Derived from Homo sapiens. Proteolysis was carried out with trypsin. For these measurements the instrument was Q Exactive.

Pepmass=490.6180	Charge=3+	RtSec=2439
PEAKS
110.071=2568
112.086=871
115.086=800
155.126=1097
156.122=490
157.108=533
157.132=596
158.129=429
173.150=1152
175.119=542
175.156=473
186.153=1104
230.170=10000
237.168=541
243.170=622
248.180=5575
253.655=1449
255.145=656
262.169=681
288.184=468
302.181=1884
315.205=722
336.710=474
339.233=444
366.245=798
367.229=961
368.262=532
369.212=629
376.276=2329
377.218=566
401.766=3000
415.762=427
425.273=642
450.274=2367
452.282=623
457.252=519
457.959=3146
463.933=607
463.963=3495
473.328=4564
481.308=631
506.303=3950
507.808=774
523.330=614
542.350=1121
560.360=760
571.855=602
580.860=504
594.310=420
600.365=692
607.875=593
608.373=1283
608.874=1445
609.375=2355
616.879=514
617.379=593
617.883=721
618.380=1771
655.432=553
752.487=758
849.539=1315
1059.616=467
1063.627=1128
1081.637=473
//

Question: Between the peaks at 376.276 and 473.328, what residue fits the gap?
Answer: A residue mass of 97.053, that of proline (P), matches the observed gap of 97.052.

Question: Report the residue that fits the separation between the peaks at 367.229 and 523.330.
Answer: The residue mass of arginine (R) is 156.101, which matches the gap of 156.101.

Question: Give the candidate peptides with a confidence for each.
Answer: [TMT6plex]-HRPPLS[Phospho]PK[TMT6plex]
P(correct): 99%
Competing matches: n/a

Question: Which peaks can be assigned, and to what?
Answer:
110.071  imm(H)
112.086  imm(R-17)
230.170  tag ion
237.168  y2^2
253.655  b2-17^2
262.169  b2^2
302.181  b3-17^2
339.233  a1
367.229  b1
376.276  y1
415.762  b5^2
425.273  y6-98^2
450.274  b6-98^2
457.959  precursor-98^3
473.328  y2
506.303  b2-17
523.330  b2
542.350  y3-98
655.432  y4-98
752.487  y5-98
849.539  y6-98

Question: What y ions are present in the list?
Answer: y1 and y2.